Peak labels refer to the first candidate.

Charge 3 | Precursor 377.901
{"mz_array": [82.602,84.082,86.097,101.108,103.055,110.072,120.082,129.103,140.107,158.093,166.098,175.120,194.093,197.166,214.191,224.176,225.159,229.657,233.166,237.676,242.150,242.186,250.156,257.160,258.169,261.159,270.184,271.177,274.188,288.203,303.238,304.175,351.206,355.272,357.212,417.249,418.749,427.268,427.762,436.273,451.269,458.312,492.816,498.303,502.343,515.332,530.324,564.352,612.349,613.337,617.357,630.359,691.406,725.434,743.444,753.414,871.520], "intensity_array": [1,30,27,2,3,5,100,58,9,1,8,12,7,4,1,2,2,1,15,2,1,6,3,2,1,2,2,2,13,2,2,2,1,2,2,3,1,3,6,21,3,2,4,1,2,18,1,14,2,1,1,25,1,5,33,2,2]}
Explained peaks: 175.120: y1+; 274.188: y2+; 458.312: y3+; 229.657: y3++; 515.332: y4+; 258.169: y4++; 630.359: y5+; 743.444: y6+; 436.273: y7++; 492.816: y8++; 261.159: b2+; 502.343: b4+; 158.093: y1-NH3+; 257.160: y2-NH3+; 498.303: y4-NH3+; 612.349: y5-H2O+; 613.337: y5-NH3+; 725.434: y6-H2O+; 427.268: y7-H2O++; 427.762: y7-NH3++; 233.166: a2+; 214.191: IK-CO internal; 242.150: GK(+56.03) internal; 242.186: IK internal; 355.272: IKI internal; 357.212: KID internal; 84.082: Imm-K-NH3; 86.097: Imm-L/I; 101.108: Imm-K; 120.082: Imm-F
Match: FIKIDGK(+56.03)VR (toss-up); FLKIDGK(+56.03)VR (long shot)
Measured neutral mass: 1130.681 Da

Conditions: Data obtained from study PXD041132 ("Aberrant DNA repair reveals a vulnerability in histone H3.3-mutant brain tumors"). The biological source of the sample is Homo sapiens. Sample conditions: strain: U2OS; material: cells (histone gel bands from total extract). Peptides were produced with trypsin as the protease. These are HCD spectra acquired on Q Exactive HF.